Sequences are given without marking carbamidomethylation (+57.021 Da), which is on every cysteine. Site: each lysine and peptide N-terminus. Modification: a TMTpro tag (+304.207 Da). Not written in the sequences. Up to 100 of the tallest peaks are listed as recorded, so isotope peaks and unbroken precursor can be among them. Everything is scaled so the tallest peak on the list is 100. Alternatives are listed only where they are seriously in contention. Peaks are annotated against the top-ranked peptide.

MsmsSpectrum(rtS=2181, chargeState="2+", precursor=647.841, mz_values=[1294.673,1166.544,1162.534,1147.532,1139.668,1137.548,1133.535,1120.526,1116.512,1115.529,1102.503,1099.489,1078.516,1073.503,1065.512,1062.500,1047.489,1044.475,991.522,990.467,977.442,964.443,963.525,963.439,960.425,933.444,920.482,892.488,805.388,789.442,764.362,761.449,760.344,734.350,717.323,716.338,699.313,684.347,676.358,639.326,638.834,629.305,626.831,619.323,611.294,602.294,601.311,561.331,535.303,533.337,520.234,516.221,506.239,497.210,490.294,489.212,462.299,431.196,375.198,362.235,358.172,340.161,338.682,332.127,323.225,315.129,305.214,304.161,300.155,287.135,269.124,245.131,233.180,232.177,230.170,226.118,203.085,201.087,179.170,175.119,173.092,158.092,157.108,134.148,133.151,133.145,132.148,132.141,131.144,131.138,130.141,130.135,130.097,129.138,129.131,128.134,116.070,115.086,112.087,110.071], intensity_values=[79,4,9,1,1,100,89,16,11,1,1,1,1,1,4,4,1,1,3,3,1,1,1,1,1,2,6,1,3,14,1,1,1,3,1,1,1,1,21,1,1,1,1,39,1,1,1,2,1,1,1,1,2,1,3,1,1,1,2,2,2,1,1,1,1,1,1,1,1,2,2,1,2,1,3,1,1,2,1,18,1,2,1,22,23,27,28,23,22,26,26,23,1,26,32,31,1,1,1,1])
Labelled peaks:
ion	m/z
y1	175.12
y2	304.16
y3	375.20
y4	506.24
y5	619.32
y6	734.35
y7	805.39
y8	933.44
b1	362.24
b2	490.29
b3	561.33
b4	676.36
b5	789.44
b6	920.48
b7	991.52
y1-H2O	157.11
y1-NH3	158.09
y2-NH3	287.14
y3-NH3	358.17
y4-NH3	489.21
y5-H2O	601.31
y5-NH3	602.29
y6-H2O	716.34
y6-NH3	717.32
a2	462.30
a3	533.34
a5	761.45
a6	892.49
a7	963.53
prec-H2O 2+	638.83
prec-NH3 2+	639.33
prec	1294.67
internal ADL	300.16
internal QAD	315.13
internal MAE	332.13
internal ADLM	431.20
imm. R-NH3	112.09
tag ion	305.21
reporter ion	128.13
reporter ion	129.13
reporter ion	129.14
reporter ion	130.14
reporter ion	130.14
reporter ion	131.14
reporter ion	131.14
reporter ion	132.14
reporter ion	132.15
reporter ion	133.15
reporter ion	133.15
reporter ion	134.15
Interpretation: GQADLMAER (confidence 0.99)
Modifications: only the fixed ones | Explained intensity: 66% | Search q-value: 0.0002 | Source protein: Synaptic vesicle glycoprotein 2B (Sv2b, Q63564) | Protein positions: 76-84 | Taxon: Rattus norvegicus

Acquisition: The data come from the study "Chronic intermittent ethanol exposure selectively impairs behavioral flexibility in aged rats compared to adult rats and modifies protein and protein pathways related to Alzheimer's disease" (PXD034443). organism=Rattus norvegicus. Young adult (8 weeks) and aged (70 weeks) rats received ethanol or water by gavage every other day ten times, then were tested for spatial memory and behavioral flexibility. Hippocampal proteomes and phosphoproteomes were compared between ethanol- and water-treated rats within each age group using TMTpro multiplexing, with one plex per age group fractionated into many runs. Sample conditions: material: hippocampus; time: aged (70 weeks old at start); tmt mix: ethanol gavage and water gavage rats; fraction: 14. The protease here was trypsin. The instrument was Q Exactive HF.